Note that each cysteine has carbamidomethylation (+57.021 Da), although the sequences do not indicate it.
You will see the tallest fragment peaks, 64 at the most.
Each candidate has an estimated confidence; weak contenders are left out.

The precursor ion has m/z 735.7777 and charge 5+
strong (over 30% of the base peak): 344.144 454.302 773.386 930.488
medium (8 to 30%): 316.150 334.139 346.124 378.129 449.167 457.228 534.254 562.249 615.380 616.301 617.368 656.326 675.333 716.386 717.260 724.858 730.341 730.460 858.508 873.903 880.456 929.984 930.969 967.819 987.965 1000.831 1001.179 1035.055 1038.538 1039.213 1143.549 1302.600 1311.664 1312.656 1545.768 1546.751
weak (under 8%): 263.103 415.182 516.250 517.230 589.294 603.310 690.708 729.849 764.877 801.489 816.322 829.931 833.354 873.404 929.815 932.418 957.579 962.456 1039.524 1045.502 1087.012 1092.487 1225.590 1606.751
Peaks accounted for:
454.302	y4
617.368	y5 +Y
730.460	y6 +I
1311.664	y11
656.326	y11^2+
724.858	y12^2+ +H
1545.768	y13 +P
773.386	y13^2+
829.931	y14^2+ +I
880.456	y15^2+ +T
929.984	y16^2+ +V
1035.055	y18^2+ +PI
929.815	y24^3+
967.819	y25^3+ +N
1000.831	y26^3+ +V
1038.538	y27^3+ +L
334.139	b3 +AFD
449.167	b4 +D
562.249	b5 +I
675.333	b6 +L
730.341	b13^2+
1606.751	b14 +F
764.877	y13-17^2+
534.254	a5
263.103	int. FD
344.144	int. DDI
378.129	int. FDD
457.228	int. DDIL
717.260	int. PHHDDD
930.488	y16^2+ isotope
1312.656	y11 isotope
Assignment: AFDDILVNAFDHTFPIVTIPHHDDDVIYPLPK
How sure: secure
Modified residues: none | Molecular formula: C173H252N40O49 | Calculated mass: 3673.8457 Da | Precursor mass error: +1.7 ppm | Bond coverage: 17 of 31 | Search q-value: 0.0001

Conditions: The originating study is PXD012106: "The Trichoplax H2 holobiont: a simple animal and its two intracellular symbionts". The sample derives from Trichoplax sp. H2. Conditions of this sample: material: whole animals. Enzyme used for proteolysis: trypsin. Setup: Q Exactive, HCD.